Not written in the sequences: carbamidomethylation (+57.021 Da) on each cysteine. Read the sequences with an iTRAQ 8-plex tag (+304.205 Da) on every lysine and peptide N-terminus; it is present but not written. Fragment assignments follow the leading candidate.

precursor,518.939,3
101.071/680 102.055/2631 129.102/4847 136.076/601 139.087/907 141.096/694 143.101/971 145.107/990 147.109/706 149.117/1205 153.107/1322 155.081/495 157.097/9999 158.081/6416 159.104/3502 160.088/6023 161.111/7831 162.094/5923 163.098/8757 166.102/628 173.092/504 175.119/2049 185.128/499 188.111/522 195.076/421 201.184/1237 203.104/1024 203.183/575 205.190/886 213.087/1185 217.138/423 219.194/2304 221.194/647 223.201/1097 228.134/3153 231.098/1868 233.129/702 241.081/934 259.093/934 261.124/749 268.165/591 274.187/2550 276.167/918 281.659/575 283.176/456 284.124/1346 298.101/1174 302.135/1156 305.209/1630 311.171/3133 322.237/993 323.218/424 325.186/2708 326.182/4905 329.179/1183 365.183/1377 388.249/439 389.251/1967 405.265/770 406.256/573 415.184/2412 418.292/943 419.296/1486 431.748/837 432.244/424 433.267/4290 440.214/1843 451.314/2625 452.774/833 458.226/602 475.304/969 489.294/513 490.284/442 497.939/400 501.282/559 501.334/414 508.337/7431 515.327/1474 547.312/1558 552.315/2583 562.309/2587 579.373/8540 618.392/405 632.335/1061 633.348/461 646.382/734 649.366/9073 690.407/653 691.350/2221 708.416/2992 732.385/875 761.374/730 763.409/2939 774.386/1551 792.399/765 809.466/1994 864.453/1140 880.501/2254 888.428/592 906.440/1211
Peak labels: 175.119 = y1 +R, 276.167 = y2 +T, 389.251 = y3 +I, 552.315 = y4 +Y, 649.366 = y5 +P, 325.186 = y5^2, 763.409 = y6 +N, 864.453 = y7 +T, 433.267 = b1 +Q, 562.309 = b2 +E, 691.350 = b3 +E, 792.399 = b4 +T, 906.440 = b5 +N, 632.335 = y5-NH3, 774.386 = b4-H2O, 888.428 = b5-H2O, 101.071 = imm(Q), 102.055 = imm(E), 136.076 = imm(Y), 305.209 = tag ion
Hits:
* QEETNPYITR [0.99]
PTMs: only the fixed ones; Calculated monoisotopic mass: 1553.7992 Da; Intensity explained: 23%; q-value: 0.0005; Protein match: Aconitate hydratase B (PHATRDRAFT_26290, B7FUR4); Organism: Phaeodactylum tricornutum

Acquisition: This sample is of Phaeodactylum tricornutum origin. Digestion enzyme: trypsin. Instrument used: LTQ Orbitrap Velos.